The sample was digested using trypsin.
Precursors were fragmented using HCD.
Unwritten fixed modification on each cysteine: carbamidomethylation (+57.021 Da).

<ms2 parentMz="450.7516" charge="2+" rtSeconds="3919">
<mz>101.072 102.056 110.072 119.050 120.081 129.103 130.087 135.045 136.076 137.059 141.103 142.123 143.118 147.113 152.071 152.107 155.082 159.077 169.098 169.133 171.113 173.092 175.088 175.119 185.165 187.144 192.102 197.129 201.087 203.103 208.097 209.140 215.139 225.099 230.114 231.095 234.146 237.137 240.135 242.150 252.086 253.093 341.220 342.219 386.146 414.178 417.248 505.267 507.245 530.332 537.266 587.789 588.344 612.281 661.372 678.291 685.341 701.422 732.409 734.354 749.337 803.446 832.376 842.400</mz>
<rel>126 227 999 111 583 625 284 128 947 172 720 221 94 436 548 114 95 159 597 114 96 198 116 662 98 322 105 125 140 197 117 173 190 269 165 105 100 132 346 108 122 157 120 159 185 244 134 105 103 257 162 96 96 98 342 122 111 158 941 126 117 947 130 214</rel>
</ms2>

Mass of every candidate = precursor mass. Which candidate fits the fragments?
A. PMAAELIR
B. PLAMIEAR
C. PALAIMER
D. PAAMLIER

Which one? D, PAAMLIER.

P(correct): 0.99
Peak identities: 803.446 = y7 | 732.409 = y6 | 141.103 = a2 | 175.119 = y1 | 169.098 = b2 | 240.135 = b3 | 661.372 = y5 | 530.332 = y4 | 102.056 = imm(E) | 417.248 = y3